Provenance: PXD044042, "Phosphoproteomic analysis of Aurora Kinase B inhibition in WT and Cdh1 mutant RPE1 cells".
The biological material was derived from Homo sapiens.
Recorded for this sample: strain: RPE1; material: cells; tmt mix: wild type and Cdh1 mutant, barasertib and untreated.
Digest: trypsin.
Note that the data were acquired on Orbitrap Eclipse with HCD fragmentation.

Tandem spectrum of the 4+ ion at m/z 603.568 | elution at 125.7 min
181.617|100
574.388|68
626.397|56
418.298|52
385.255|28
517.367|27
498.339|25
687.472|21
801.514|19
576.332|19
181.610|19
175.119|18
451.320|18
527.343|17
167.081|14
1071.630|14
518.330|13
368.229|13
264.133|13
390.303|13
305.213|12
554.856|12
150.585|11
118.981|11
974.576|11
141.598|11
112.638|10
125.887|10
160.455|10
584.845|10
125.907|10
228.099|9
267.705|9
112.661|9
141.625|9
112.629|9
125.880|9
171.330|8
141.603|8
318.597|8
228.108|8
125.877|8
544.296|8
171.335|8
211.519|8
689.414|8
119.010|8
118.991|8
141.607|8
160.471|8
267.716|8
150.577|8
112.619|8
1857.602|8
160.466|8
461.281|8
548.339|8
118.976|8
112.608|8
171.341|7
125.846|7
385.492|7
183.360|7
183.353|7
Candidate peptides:
1. (tmtpro)-LVGLNLS(ph)PPM(ox)S(ph)PVQLPLR, probability 99%
Modified residues: a TMTpro tag on the N-terminus, phosphorylation on S7, oxidation on M10 and phosphorylation on S11
Bonds covered: 9 of 17
Protein match: Spindle and centriole-associated protein 1 (SPICE1, Q8N0Z3)
Residues: 754-771
Precursor neutral mass: 2410.243 Da
Annotation: {"175.119": "y1 +R", "385.255": "y3 +PL", "498.339": "y4 +L", "626.397": "y5 +Q", "418.298": "b1 +(tmtpro)-L", "517.367": "b2 +V", "574.388": "b3 +G", "687.472": "b4 +L", "801.514": "b5 +N", "368.229": "y3-NH3", "390.303": "a1", "305.213": "whole tag"}